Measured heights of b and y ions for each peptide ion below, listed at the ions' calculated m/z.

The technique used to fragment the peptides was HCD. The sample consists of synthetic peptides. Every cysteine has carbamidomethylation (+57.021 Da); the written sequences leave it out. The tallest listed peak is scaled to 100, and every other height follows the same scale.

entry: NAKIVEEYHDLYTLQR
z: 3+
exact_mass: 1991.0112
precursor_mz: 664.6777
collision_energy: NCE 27
mz: [175.1190, 186.0873, 303.1775, 314.1823, 416.2616, 427.2664, 517.3093, 523.2749, 526.3348, 542.7747, 600.2882, 604.8066, 655.3774, 656.8303, 669.3279, 680.3726, 733.8492, 738.3619, 783.3834, 788.8857, 793.4567, 839.9254, 845.4278, 903.9729, 908.4836, 939.4915, 947.4833, 1045.5425, 1208.6058, 1337.6484, 1466.6910]
intensity: [11, 15, 4, 11, 6, 25, 20, 36, 4, 17, 46, 31, 5, 15, 16, 43, 26, 4, 86, 4, 32, 100, 2, 41, 56, 5, 13, 14, 5, 2, 2]
ion: ["y_1", "b_2", "y_2", "b_3", "y_3", "b_4", "y_4", "y_8²⁺", "b_5", "b_9²⁺", "b_10²⁺", "y_9²⁺", "b_6", "b_11²⁺", "y_10²⁺", "y_5", "y_11²⁺", "b_12²⁺", "y_12²⁺", "b_13²⁺", "y_6", "y_13²⁺", "b_14²⁺", "y_14²⁺", "y_7", "y_15²⁺", "b_8", "y_8", "y_9", "y_10", "y_11"]

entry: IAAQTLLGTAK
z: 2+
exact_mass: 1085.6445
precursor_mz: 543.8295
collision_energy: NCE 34
mz: [147.1128, 185.1284, 218.1499, 256.1656, 319.1976, 376.2191, 384.2242, 416.2504, 485.2718, 489.3031, 598.3559, 602.3872, 703.4349, 831.4935, 902.5306, 973.5677]
intensity: [8, 100, 10, 14, 11, 45, 2, 2, 6, 41, 4, 30, 79, 27, 83, 52]
ion: ["y_1", "b_2", "y_2", "b_3", "y_3", "y_4", "b_4", "y_8²⁺", "b_5", "y_5", "b_6", "y_6", "y_7", "y_8", "y_9", "y_10"]

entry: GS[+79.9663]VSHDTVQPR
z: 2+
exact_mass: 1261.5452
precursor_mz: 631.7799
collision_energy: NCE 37
mz: [175.1190, 272.1717, 400.2303, 426.7198, 470.2358, 499.2987, 600.3464, 715.3734, 852.4323, 939.4643]
intensity: [12, 22, 11, 56, 27, 11, 54, 100, 30, 43]
ion: ["y_1", "y_2", "y_3", "y_7²⁺", "y_8²⁺", "y_4", "y_5", "y_6", "y_7", "y_8"]

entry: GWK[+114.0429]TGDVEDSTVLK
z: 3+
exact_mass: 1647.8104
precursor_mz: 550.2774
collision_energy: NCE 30
mz: [147.1128, 244.1080, 260.1969, 359.2653, 380.1747, 460.3130, 486.2459, 547.3450, 587.2936, 662.3719, 703.3621, 759.3420, 791.4146, 858.4105, 890.4829, 1005.5099, 1062.5314, 1163.5790]
intensity: [28, 30, 27, 11, 6, 9, 28, 27, 16, 90, 31, 43, 100, 13, 11, 5, 13, 6]
ion: ["y_1", "b_2", "y_2", "y_3", "b_6²⁺", "y_4", "b_3", "y_5", "b_4", "y_6", "y_12²⁺", "b_6", "y_7", "b_7", "y_8", "y_9", "y_10", "y_11"]

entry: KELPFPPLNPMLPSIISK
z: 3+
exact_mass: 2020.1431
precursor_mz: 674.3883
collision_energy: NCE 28
mz: [147.1128, 234.1448, 258.1448, 322.7025, 347.2289, 356.7050, 371.2289, 379.2445, 405.2314, 460.3130, 461.7735, 468.2816, 493.2912, 518.7949, 547.3450, 550.3126, 567.3213, 615.3501, 632.8416, 644.3978, 655.3810, 689.3836, 703.9074, 712.4028, 757.4818, 777.4417, 809.4556, 825.9680, 888.5223, 922.5397, 985.5751, 1036.5826, 1099.6180, 1212.7020, 1264.6758, 1309.7548, 1377.7599]
intensity: [3, 7, 1, 10, 5, 38, 15, 3, 16, 1, 2, 5, 78, 12, 3, 10, 15, 73, 9, 100, 4, 10, 35, 14, 44, 1, 2, 3, 15, 31, 68, 42, 12, 2, 4, 2, 2]
ion: ["y_1", "y_2", "b_2", "y_6²⁺", "y_3", "b_6²⁺", "b_3", "y_7²⁺", "b_7²⁺", "y_4", "b_8²⁺", "b_4", "y_9²⁺", "b_9²⁺", "y_5", "y_10²⁺", "b_10²⁺", "b_5", "b_11²⁺", "y_6", "y_12²⁺", "b_12²⁺", "y_13²⁺", "b_6", "y_7", "y_14²⁺", "b_7", "y_15²⁺", "y_8", "b_8", "y_9", "b_9", "y_10", "y_11", "b_11", "y_12", "b_12"]

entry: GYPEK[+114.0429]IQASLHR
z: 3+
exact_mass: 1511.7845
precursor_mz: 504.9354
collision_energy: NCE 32
mz: [156.5926, 175.1190, 213.1346, 221.0921, 256.6506, 292.1692, 312.1779, 356.1985, 412.7405, 425.2619, 512.2939, 533.8094, 583.3311, 598.3307, 646.8571, 711.3896, 824.4737, 1066.6116, 1195.6542]
intensity: [1, 18, 1, 10, 4, 4, 15, 2, 2, 13, 33, 13, 50, 8, 100, 41, 26, 10, 4]
ion: ["y_2²⁺", "y_1", "y_3²⁺", "b_2", "y_4²⁺", "y_5²⁺", "y_2", "y_6²⁺", "y_7²⁺", "y_3", "y_4", "y_8²⁺", "y_5", "y_9²⁺", "y_10²⁺", "y_6", "y_7", "y_8", "y_9"]

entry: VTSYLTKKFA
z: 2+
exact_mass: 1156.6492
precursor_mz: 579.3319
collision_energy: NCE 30
mz: [201.1234, 237.1234, 365.2183, 435.7578, 451.2187, 479.2738, 493.3133, 529.7977, 534.8080, 594.3610, 707.4450, 870.5084, 921.5404, 957.5404, 1058.5880]
intensity: [66, 39, 22, 11, 9, 83, 14, 100, 33, 43, 35, 30, 15, 71, 19]
ion: ["b_2", "y_2", "y_3", "y_7²⁺", "b_4", "y_8²⁺", "y_4", "y_9²⁺", "b_9²⁺", "y_5", "y_6", "y_7", "b_8", "y_8", "y_9"]

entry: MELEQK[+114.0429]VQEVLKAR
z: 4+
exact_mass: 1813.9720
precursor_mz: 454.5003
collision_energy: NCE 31
mz: [175.1190, 244.1712, 246.1561, 261.0904, 293.7054, 358.2267, 374.1744, 374.2510, 422.2560, 471.7902, 487.3351, 503.2170, 518.9703, 561.9844, 586.4035, 592.8591, 656.8884, 715.4461, 721.4097, 843.5047]
intensity: [21, 7, 20, 81, 12, 15, 15, 52, 33, 100, 81, 8, 25, 13, 29, 37, 26, 46, 29, 30]
ion: ["y_1", "y_4²⁺", "y_2", "b_2", "y_5²⁺", "y_6²⁺", "b_3", "y_3", "y_7²⁺", "y_8²⁺", "y_4", "b_4", "y_12³⁺", "y_13³⁺", "y_5", "y_9²⁺", "y_10²⁺", "y_6", "y_11²⁺", "y_7"]

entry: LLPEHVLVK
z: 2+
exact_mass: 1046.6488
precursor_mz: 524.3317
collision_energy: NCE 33
mz: [147.1128, 227.1754, 246.1812, 298.2000, 359.2653, 362.7213, 411.2476, 458.3337, 467.7896, 595.3926, 724.4352, 821.4880]
intensity: [12, 12, 5, 3, 6, 1, 100, 6, 5, 16, 9, 40]
ion: ["y_1", "b_2", "y_2", "y_5²⁺", "y_3", "y_6²⁺", "y_7²⁺", "y_4", "y_8²⁺", "y_5", "y_6", "y_7"]

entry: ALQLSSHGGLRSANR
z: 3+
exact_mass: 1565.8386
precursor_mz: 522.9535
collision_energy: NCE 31
mz: [175.1190, 185.1284, 313.1870, 415.7332, 426.2711, 447.2310, 484.2627, 527.7787, 571.2947, 627.8367, 691.8660, 748.4080]
intensity: [3, 16, 19, 7, 2, 1, 7, 21, 90, 100, 77, 2]
ion: ["y_1", "b_2", "b_3", "y_8²⁺", "b_4", "y_4", "y_9²⁺", "y_10²⁺", "y_11²⁺", "y_12²⁺", "y_13²⁺", "y_14²⁺"]

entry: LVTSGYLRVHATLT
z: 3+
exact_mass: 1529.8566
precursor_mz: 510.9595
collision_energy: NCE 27
mz: [120.0655, 213.1598, 233.1496, 314.2074, 334.1973, 405.2344, 542.2933, 563.8220, 565.8195, 599.3406, 609.3355, 641.3617, 649.8644, 659.8593, 709.3936, 797.4628, 910.5469, 1130.6317]
intensity: [6, 28, 5, 2, 2, 2, 2, 2, 5, 2, 10, 5, 7, 100, 14, 2, 1, 1]
ion: ["y_1", "b_2", "y_2", "b_3", "y_3", "y_4", "y_5", "b_10²⁺", "y_10²⁺", "b_11²⁺", "y_11²⁺", "y_6", "b_12²⁺", "y_12²⁺", "y_13²⁺", "y_7", "y_8", "y_10"]

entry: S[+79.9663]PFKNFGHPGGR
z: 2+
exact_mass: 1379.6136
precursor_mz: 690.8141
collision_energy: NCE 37
mz: [175.1190, 289.1619, 386.2146, 485.2543, 523.2736, 558.7885, 580.2950, 607.3149, 727.3634, 841.4064, 969.5013, 1116.5697]
intensity: [57, 7, 96, 25, 19, 8, 29, 7, 53, 100, 91, 11]
ion: ["y_1", "y_3", "y_4", "y_9²⁺", "y_5", "y_10²⁺", "y_6", "y_11²⁺", "y_7", "y_8", "y_9", "y_10"]

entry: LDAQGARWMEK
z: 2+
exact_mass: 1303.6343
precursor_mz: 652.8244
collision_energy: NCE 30
mz: [147.1128, 229.1183, 276.1554, 300.1554, 407.1959, 428.2140, 503.2504, 538.7689, 579.7717, 593.2752, 596.2824, 712.3737, 749.3763, 820.4134, 877.4349, 898.4530, 1005.4935, 1029.4934, 1076.5305, 1158.5360, 1191.5575]
intensity: [27, 33, 15, 10, 5, 3, 10, 100, 3, 5, 35, 8, 8, 7, 45, 8, 15, 22, 17, 25, 10]
ion: ["y_1", "b_2", "y_2", "b_3", "y_3", "b_4", "y_8²⁺", "y_9²⁺", "b_10²⁺", "y_4", "y_10²⁺", "b_7", "y_5", "y_6", "y_7", "b_8", "y_8", "b_9", "y_9", "b_10", "y_10"]

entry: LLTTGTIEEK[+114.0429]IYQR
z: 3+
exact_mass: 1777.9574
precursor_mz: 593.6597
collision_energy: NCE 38
mz: [175.1190, 227.1754, 303.1775, 328.2231, 411.2350, 466.2408, 540.2776, 579.3250, 596.8196, 647.3435, 657.3692, 675.8542, 726.3781, 821.4628, 950.5054, 1079.5480, 1192.6321, 1293.6797, 1350.7012, 1451.7489]
intensity: [24, 30, 21, 4, 3, 80, 3, 65, 3, 3, 2, 2, 3, 41, 56, 100, 34, 10, 24, 3]
ion: ["y_1", "b_2", "y_2", "b_3", "y_5²⁺", "y_3", "y_7²⁺", "y_4", "y_8²⁺", "y_9²⁺", "b_11²⁺", "y_10²⁺", "y_11²⁺", "y_5", "y_6", "y_7", "y_8", "y_9", "y_10", "y_11"]